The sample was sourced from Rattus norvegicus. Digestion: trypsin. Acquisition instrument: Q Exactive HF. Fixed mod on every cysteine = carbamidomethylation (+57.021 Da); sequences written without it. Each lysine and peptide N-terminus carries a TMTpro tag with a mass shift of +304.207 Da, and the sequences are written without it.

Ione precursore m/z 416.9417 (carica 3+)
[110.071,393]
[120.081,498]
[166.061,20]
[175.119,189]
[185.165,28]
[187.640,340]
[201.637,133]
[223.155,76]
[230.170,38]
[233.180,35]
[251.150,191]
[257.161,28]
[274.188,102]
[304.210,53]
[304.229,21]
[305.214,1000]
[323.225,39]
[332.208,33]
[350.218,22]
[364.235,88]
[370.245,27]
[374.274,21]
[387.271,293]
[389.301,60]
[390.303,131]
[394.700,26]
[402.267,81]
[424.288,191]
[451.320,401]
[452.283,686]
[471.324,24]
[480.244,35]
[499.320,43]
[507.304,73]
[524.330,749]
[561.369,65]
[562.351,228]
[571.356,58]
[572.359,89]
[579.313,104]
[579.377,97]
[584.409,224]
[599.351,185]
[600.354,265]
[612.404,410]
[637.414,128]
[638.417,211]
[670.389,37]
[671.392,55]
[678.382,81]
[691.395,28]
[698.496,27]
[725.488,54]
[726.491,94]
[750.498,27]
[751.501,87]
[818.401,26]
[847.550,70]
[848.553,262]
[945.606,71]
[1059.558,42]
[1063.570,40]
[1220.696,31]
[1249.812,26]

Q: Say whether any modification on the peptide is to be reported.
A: The answer is no.

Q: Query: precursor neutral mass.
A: Neutral mass: 1247.803 Da; formula: (m/z − 1.00728) × 3.

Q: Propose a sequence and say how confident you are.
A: PPLLHLVR 99%

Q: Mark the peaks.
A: intact tag = 305.214; y4 = 524.330; b3 = 612.404; imm. H = 110.071; y3 = 387.271; a3 = 584.409; y1 = 175.119; y5 = 637.414; y2 = 274.188; internal LLH = 364.235; b1 = 402.267; y4-NH3 = 507.304; y7 = 847.550; b4 = 725.488; b2 = 499.320; y2-NH3 = 257.161; y3-NH3 = 370.245; y6 = 750.498; a2 = 471.324; internal HLV = 350.218; a1 = 374.274

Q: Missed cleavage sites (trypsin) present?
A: There are none.

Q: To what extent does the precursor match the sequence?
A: The m/z calculates to 416.9419, so the error is -0.5 ppm.

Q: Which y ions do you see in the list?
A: y1, y2, y3, y4, y5, y6 and y7.